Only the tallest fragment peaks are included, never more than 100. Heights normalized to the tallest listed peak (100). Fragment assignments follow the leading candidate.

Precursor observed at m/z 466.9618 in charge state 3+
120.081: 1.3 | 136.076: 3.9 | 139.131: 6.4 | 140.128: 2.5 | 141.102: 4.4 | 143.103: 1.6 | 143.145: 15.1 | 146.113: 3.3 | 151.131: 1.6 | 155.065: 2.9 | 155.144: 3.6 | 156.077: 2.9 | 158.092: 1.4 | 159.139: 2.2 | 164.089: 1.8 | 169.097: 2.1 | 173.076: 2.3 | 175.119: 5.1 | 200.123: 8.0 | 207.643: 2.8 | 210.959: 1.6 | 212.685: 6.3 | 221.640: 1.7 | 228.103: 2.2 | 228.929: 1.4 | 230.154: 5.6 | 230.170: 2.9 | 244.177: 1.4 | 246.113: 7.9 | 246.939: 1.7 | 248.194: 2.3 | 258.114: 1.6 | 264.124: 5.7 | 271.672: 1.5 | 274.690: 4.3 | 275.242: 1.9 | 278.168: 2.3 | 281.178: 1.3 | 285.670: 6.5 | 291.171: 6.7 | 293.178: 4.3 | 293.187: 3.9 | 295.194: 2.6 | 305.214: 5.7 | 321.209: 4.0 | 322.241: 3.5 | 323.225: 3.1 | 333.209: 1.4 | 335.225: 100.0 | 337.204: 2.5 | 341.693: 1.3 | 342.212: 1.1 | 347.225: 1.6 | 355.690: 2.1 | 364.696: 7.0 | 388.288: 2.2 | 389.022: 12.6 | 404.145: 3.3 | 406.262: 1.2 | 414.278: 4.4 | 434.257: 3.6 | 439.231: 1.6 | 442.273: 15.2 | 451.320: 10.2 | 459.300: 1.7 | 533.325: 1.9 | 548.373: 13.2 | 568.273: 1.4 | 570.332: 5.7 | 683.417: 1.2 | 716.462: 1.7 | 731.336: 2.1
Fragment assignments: 451.320 -> y1 +K(+304.21); 548.373 -> y2 +P; 274.690 -> y2^2; 716.462 -> y4 +PA; 442.273 -> b1 +(+304.21)-H; 221.640 -> b1^2; 570.332 -> b2 +Q; 285.670 -> b2^2; 683.417 -> b3 +L; 342.212 -> b3^2; 333.209 -> b3-18^2; 414.278 -> a1; 305.214 -> cleaved tag
Peptide matches:
1. (+304.21)-HQLPAPK(+304.21) [0.80]

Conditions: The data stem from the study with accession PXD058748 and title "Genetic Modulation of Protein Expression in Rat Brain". This sample is of Rattus norvegicus origin. The sample: material: whole brain. The digest was prepared with trypsin. Acquisition: HCD on Orbitrap Fusion.